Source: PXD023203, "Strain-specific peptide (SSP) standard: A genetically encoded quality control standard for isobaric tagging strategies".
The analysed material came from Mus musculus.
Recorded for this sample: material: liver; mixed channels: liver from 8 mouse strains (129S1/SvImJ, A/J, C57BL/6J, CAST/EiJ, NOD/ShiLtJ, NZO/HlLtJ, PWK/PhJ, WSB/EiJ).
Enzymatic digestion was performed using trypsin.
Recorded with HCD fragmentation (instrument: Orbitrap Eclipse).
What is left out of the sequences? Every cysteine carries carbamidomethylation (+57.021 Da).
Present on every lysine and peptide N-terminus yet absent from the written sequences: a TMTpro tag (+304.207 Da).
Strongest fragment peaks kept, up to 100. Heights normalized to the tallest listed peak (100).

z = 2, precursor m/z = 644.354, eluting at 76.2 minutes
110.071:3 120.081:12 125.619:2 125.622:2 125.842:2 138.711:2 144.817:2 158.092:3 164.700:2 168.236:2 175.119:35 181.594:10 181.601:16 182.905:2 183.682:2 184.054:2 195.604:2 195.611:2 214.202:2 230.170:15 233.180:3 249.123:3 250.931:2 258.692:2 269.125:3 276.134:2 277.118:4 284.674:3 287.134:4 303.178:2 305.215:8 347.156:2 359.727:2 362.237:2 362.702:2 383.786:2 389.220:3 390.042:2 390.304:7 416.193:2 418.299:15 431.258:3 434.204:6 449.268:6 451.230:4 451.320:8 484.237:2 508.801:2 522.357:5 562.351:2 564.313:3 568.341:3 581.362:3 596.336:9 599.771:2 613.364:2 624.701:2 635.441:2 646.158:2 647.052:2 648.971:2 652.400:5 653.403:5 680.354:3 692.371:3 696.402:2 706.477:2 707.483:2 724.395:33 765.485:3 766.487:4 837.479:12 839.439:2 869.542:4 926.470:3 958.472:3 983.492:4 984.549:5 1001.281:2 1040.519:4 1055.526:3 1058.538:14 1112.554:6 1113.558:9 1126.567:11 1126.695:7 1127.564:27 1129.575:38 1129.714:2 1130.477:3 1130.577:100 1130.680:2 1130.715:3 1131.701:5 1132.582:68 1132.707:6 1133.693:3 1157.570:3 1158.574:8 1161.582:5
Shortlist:
1. GSFQIFER | confident
Monoisotopic mass: 1286.6944 Da
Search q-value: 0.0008
Stretches of unproven order: none
Fragment ions:
120.081  imm. F
158.092  y1-NH3
175.119  y1
287.134  y2-NH3
305.215  tag ion
362.237  b1
389.220  FQI internal
431.258  b2-H2O
434.204  y3-NH3
449.268  b2
451.230  y3
564.313  y4
568.341  a3
596.336  b3
692.371  y5
696.402  a4
724.395  b4
837.479  b5
839.439  y6
926.470  y7
984.549  b6